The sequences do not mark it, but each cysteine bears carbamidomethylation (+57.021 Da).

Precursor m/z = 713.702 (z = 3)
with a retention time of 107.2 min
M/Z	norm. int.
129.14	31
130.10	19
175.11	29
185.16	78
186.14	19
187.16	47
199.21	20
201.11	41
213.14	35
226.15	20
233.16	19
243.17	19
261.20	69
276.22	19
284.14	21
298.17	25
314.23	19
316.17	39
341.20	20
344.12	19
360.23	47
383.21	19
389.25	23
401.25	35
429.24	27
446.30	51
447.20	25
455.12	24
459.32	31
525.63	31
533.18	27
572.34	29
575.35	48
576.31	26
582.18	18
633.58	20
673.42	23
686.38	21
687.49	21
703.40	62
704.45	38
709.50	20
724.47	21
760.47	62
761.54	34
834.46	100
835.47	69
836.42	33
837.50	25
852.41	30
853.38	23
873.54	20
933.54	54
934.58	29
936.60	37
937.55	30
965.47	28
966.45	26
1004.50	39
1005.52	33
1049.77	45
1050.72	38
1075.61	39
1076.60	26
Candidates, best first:
#1 IFNQYGELVAAVMQEGLTR (very strong, 99%)
Modified residues: none
Cleavages seen: 13 of 18
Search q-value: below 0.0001
Species: Mycolicibacterium smegmatis
Neutral mass: 2138.084 Da
Residues whose order the peaks leave open: I1-F2, N3-E7
Labelled peaks:
y1+: 175.11
y2+: 276.22
y3+: 389.25
y4+: 446.30
y5+: 575.35
y6+: 703.40
y7+: 834.46
y8+: 933.54
y9+: 1004.50
y10+: 1075.61
b2+: 261.20
b7+: 852.41
b8+: 965.47
y4-NH3+: 429.24
y6-NH3+: 686.38
b2-H2O+: 243.17
a2+: 233.16
y7+ isotope: 835.47
y8+ isotope: 934.58
y10+ isotope: 1076.60

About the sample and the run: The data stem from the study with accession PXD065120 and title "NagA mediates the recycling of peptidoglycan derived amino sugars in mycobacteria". Taxon: Mycolicibacterium smegmatis. Sample conditions: material: whole cells; medium: Middlebrook 7H9; time: mid-exponential phase (OD600 0.8); genotype: wild type. Digestion: trypsin. Measurements were performed with Orbitrap Fusion as the instrument. Fragment tolerance: 0.5 m/z.